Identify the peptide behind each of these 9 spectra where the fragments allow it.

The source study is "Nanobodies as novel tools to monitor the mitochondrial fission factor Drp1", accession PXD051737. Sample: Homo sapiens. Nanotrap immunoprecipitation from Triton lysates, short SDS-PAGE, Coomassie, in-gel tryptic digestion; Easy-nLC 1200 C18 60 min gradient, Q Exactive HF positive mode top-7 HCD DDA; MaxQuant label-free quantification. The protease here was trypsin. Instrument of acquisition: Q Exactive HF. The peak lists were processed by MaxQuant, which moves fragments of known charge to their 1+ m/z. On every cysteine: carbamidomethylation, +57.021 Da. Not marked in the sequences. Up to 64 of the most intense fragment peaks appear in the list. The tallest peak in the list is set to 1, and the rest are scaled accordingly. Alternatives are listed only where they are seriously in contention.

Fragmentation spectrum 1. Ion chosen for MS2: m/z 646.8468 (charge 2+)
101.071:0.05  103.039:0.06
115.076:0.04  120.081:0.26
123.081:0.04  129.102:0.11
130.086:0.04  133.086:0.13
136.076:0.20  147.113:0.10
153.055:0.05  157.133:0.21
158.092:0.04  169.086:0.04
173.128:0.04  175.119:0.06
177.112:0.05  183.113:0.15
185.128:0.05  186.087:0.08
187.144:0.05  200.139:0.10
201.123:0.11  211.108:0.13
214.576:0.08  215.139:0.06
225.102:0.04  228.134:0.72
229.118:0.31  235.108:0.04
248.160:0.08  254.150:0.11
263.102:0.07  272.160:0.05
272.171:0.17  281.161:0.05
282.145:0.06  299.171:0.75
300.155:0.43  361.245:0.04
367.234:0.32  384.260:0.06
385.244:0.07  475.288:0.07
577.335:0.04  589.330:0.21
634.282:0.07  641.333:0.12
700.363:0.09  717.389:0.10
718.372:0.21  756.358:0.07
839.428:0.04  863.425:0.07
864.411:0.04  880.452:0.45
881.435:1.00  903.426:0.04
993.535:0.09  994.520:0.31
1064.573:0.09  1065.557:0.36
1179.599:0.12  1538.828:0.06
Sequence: LNAIYQ(+0.98)NNLTK (very high, 98%)
Precursor error: +1.4 ppm | Explained intensity: 57% | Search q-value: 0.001
Fragment annotation: 129.102 is y1-H2O | 130.086 is y1-NH3 | 136.076 is Imm-Y | 147.113 is y1 | 157.133 is int AI-CO | 158.092 is int NA-CO | 185.128 is int AI | 186.087 is int NA | 187.144 is int LT-CO | 200.139 is a2 | 211.108 is b2-NH3 | 215.139 is int LT | 228.134 is b2 | 248.160 is y2 | 281.161 is b3-H2O | 282.145 is b3-NH3 | 299.171 is b3 | 361.245 is y3 | 475.288 is y4 | 589.330 is y5 | 700.363 is y6-H2O | 718.372 is y6 | 863.425 is y7-H2O | 864.411 is y7-NH3 | 881.435 is y7 | 994.520 is y8 | 1065.557 is y9 | 1179.599 is y10

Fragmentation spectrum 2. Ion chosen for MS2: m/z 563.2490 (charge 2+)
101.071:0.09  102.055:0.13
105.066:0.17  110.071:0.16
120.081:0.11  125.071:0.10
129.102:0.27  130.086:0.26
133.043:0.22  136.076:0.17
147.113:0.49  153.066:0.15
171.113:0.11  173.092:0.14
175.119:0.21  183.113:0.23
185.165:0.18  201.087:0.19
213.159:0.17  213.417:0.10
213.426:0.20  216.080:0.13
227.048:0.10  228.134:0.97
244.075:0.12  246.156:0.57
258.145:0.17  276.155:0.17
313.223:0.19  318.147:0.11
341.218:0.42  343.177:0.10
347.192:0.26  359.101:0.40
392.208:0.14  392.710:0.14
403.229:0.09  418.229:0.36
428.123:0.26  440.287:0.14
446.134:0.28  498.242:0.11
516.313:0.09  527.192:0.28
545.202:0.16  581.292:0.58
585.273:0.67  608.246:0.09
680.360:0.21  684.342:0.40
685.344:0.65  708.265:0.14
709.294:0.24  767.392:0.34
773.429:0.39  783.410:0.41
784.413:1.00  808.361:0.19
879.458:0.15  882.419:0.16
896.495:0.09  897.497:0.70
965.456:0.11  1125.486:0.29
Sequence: (+26.02)-CGDSVYAAEK (moderate, 65%)
Fragment annotation: 102.055 is Imm-E | 129.102 is y1-H2O | 130.086 is y1-NH3 | 133.043 is Imm-C(cam) | 136.076 is Imm-Y | 147.113 is y1 | 216.080 is a2 | 244.075 is b2 | 258.145 is y2-H2O | 276.155 is y2 | 347.192 is y3 | 359.101 is b3 | 418.229 is y4 | 428.123 is b4-H2O | 446.134 is b4 | 527.192 is b5-H2O | 545.202 is b5 | 581.292 is y5 | 680.360 is y6 | 708.265 is b6 | 767.392 is y7 | 882.419 is y8 | 1125.486 is precursor

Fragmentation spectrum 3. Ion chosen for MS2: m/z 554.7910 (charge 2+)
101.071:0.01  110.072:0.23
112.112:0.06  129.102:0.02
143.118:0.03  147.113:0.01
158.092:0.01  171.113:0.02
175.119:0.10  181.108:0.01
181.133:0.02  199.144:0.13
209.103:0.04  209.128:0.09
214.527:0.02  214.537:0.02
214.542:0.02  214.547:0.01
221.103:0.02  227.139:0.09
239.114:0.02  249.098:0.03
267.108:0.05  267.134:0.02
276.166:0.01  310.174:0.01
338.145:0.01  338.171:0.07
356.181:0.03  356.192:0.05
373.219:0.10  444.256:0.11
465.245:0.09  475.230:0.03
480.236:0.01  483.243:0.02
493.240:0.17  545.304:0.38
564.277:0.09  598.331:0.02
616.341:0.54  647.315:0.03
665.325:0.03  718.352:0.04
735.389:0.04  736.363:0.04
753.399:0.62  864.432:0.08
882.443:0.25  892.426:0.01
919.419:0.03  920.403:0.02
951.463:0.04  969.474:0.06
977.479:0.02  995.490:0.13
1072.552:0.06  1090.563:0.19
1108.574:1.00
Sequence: (+26.02)-LSEHATAPTR (high, 85%)
Precursor error: +0.2 ppm | Explained intensity: 87% | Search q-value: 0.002
Fragment annotation: 110.072 is Imm-H | 112.112 is a1 | 158.092 is y1-NH3 | 175.119 is y1 | 181.108 is int HA-CO | 199.144 is a2 | 209.103 is int HA | 209.128 is b2-H2O | 227.139 is b2 | 239.114 is int EH-CO | 249.098 is int EH-H2O | 267.108 is int EH | 276.166 is y2 | 338.145 is int EHA | 338.171 is b3-H2O | 356.181 is b3 | 356.192 is y3-NH3 | 373.219 is y3 | 444.256 is y4 | 465.245 is a4 | 475.230 is b4-H2O | 493.240 is b4 | 545.304 is y5 | 564.277 is b5 | 598.331 is y6-H2O | 616.341 is y6 | 647.315 is b6-H2O | 665.325 is b6 | 718.352 is b7-H2O | 735.389 is y7-H2O | 736.363 is b7 | 753.399 is y7 | 864.432 is y8-H2O | 882.443 is y8 | 951.463 is y9-H2O | 969.474 is y9 | 1108.574 is precursor

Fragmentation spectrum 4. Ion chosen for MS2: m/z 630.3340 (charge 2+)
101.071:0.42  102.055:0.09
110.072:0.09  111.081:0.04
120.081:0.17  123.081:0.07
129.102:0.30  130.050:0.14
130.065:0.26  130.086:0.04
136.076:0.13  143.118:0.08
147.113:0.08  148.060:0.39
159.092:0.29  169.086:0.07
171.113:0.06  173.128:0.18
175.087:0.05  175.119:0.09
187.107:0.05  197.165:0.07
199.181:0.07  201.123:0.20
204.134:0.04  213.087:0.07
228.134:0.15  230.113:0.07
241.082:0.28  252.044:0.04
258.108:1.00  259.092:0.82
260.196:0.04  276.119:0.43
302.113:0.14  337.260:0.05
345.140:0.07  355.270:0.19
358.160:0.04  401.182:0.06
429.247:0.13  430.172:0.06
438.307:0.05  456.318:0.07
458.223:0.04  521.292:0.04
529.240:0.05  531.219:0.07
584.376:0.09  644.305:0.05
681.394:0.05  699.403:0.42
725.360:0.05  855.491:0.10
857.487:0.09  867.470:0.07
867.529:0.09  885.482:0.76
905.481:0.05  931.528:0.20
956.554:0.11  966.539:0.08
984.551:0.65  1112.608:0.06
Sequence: KLLTQDWVQE (very high, 99%)
Precursor error: -1.8 ppm | Explained intensity: 68% | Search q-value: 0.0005
Fragment annotation: 101.071 is Imm-Q | 102.055 is Imm-E | 130.050 is y1-H2O | 148.060 is y1 | 159.092 is Imm-W | 228.134 is int VQ | 230.113 is int TQ | 258.108 is y2-H2O | 259.092 is y2-NH3 | 276.119 is y2 | 302.113 is int DW | 337.260 is b3-H2O | 345.140 is int TQD | 355.270 is b3 | 358.160 is y3-NH3 | 401.182 is int DWV | 430.172 is int QDW | 438.307 is b4-H2O | 456.318 is b4 | 458.223 is int LTQD | 529.240 is int QDWV | 531.219 is int TQDW | 584.376 is b5 | 681.394 is b6-H2O | 699.403 is b6 | 857.487 is a7 | 867.470 is b7-H2O | 885.482 is b7 | 956.554 is a8 | 966.539 is b8-H2O | 984.551 is b8 | 1112.608 is b9

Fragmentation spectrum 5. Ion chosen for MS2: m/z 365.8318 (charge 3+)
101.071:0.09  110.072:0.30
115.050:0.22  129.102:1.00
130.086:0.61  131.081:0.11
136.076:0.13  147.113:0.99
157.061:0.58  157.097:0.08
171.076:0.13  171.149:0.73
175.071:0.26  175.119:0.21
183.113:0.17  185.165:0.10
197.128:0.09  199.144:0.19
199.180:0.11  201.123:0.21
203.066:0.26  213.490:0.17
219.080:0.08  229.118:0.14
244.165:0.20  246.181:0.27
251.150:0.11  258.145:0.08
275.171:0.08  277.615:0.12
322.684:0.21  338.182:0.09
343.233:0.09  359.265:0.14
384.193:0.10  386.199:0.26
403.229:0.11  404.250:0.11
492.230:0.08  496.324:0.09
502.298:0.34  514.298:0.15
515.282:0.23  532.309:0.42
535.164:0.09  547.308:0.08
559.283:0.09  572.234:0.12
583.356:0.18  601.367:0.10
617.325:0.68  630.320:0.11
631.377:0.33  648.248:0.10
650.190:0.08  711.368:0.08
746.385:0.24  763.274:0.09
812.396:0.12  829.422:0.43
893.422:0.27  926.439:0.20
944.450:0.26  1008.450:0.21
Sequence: SDM(+15.99)M(+31.99)SHLVK (high, 90%)
Precursor error: -0.1 ppm | Explained intensity: 40% | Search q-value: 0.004
Fragment annotation: 110.072 is Imm-H | 129.102 is y1-H2O | 130.086 is y1-NH3 | 147.113 is y1 | 175.071 is a2 | 203.066 is b2 | 246.181 is y2 | 338.182 is int SHL | 359.265 is y3 | 496.324 is y4 | 535.164 is int M(+15.99)M(+31.99)SH | 583.356 is y5 | 746.385 is y6 | 829.422 is y7-CH4SO | 893.422 is y7 | 944.450 is y8-CH4SO | 1008.450 is y8

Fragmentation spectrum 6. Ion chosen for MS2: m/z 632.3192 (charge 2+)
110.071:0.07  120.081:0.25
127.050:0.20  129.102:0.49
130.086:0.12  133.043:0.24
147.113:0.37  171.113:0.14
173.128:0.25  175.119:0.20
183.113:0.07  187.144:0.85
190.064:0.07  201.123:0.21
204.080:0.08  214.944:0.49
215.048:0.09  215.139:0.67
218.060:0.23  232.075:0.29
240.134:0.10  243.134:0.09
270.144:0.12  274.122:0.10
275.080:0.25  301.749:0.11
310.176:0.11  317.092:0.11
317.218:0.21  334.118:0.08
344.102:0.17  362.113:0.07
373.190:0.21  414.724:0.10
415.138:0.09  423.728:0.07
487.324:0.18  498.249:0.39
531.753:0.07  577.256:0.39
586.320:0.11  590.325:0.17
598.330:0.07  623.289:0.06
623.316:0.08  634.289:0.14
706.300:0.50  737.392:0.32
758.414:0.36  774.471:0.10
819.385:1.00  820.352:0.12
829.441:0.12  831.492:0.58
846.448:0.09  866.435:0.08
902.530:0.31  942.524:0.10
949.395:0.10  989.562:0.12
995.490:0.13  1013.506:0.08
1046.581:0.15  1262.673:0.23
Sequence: CGGSAGSTVAVAVK (very high, 99%)
Precursor error: -4.0 ppm | Explained intensity: 29% | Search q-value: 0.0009
Fragment annotation: 129.102 is y1-H2O | 130.086 is y1-NH3 | 133.043 is a1 | 147.113 is y1 | 190.064 is a2 | 218.060 is b2 | 275.080 is b3 | 317.218 is y3 | 334.118 is a4 | 344.102 is b4-H2O | 362.113 is b4 | 415.138 is b5-H2O | 487.324 is y5 | 623.316 is precursor-H2O²⁺ | 774.471 is y8 | 831.492 is y9 | 902.530 is y10 | 989.562 is y11 | 1046.581 is y12

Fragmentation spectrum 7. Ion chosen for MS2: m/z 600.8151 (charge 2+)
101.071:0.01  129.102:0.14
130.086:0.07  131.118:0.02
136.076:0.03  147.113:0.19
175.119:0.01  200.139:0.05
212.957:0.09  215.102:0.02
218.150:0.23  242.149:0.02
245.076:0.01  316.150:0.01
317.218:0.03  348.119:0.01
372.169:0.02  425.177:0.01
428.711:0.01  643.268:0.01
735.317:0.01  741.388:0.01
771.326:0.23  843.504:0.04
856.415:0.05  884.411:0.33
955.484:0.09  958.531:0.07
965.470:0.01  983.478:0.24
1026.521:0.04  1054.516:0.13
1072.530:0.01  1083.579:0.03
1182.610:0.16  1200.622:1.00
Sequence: (+42.01)-AEDREQLVAK (moderate, 80%)
Fragment annotation: 101.071 is Imm-Q | 129.102 is y1-H2O | 130.086 is y1-NH3 | 147.113 is y1 | 200.139 is y2-H2O | 215.102 is a2 | 218.150 is y2 | 242.149 is int QL | 245.076 is int ED | 317.218 is y3 | 643.268 is b5 | 771.326 is b6 | 843.504 is y7 | 856.415 is a7 | 884.411 is b7 | 955.484 is a8 | 958.531 is y8 | 965.470 is b8-H2O | 983.478 is b8 | 1026.521 is a9 | 1054.516 is b9 | 1200.622 is precursor

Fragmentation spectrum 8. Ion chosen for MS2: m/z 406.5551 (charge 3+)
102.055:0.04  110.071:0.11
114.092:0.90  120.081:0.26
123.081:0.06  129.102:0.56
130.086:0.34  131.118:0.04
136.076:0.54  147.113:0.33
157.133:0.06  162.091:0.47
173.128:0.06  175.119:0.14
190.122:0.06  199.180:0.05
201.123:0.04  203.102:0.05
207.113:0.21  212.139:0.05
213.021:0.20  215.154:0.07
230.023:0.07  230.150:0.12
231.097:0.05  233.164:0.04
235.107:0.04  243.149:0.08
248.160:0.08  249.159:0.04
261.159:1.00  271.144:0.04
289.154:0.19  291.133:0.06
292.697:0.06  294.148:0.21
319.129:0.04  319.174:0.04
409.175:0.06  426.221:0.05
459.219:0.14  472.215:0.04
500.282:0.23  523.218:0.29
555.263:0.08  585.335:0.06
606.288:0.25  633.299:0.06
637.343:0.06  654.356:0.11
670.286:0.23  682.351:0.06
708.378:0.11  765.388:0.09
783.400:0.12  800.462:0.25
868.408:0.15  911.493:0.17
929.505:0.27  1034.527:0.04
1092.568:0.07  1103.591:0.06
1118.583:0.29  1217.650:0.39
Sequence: (+26.02)-VYEGERPLTK (moderate, 75%)
Fragment annotation: 102.055 is Imm-E | 129.102 is y1-H2O | 130.086 is y1-NH3 | 136.076 is Imm-Y | 147.113 is y1 | 230.150 is y2-H2O | 248.160 is y2 | 261.159 is a2 | 271.144 is b2-H2O | 289.154 is b2 | 472.215 is int EGER | 800.462 is y7 | 911.493 is y8-H2O | 929.505 is y8 | 1092.568 is y9 | 1217.650 is precursor

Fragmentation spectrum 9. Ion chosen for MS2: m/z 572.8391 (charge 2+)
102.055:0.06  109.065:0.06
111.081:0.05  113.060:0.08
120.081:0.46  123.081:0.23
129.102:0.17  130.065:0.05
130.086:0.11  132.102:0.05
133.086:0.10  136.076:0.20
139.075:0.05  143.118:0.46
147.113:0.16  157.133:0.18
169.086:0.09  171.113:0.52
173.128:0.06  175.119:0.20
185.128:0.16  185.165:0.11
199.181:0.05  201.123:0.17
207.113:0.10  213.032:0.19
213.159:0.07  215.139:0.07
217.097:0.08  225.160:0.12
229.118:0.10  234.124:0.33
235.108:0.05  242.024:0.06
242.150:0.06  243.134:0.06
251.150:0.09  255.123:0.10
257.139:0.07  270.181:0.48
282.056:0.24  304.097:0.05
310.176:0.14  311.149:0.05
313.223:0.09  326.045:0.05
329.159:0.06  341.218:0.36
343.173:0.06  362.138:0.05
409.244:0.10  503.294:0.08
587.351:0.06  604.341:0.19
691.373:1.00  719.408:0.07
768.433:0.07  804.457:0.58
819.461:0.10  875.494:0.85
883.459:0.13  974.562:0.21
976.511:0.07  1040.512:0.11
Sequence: GIVAISTNTLR (very high, 99%)
Precursor error: +2.2 ppm | Explained intensity: 55% | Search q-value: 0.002
Fragment annotation: 143.118 is a2 | 157.133 is int AI-CO | 171.113 is b2 | 173.128 is int IS-CO | 175.119 is y1 | 185.128 is int AI | 185.165 is int IV-CO | 201.123 is int IS | 213.159 is int IV | 215.139 is int TL | 270.181 is b3 | 313.223 is a4 | 341.218 is b4 | 503.294 is y4 | 604.341 is y5 | 691.373 is y6 | 804.457 is y7 | 875.494 is y8 | 974.562 is y9